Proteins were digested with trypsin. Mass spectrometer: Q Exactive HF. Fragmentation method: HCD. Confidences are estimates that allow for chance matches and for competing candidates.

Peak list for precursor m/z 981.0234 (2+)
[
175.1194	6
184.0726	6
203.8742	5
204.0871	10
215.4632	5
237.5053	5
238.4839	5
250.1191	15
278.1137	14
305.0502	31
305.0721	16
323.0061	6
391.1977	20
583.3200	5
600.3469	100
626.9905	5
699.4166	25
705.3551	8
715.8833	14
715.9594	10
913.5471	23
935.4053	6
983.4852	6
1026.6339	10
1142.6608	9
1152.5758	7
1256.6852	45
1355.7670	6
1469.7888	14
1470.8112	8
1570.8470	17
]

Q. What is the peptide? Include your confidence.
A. NYLTNVDDITLVPGTLGR 99%

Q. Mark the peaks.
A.
175.1194  y_1
600.3469  y_6
699.4166  y_7
913.5471  y_9
1026.6339  y_10
1256.6852  y_12
1355.7670  y_13
1469.7888  y_14
1570.8470  y_15
278.1137  b_2
391.1977  b_3
705.3551  b_6
935.4053  b_8
583.3200  y_6-NH3
250.1191  a_2

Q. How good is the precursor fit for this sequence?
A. Theoretical m/z = 981.0206, thus error = +2.9 ppm.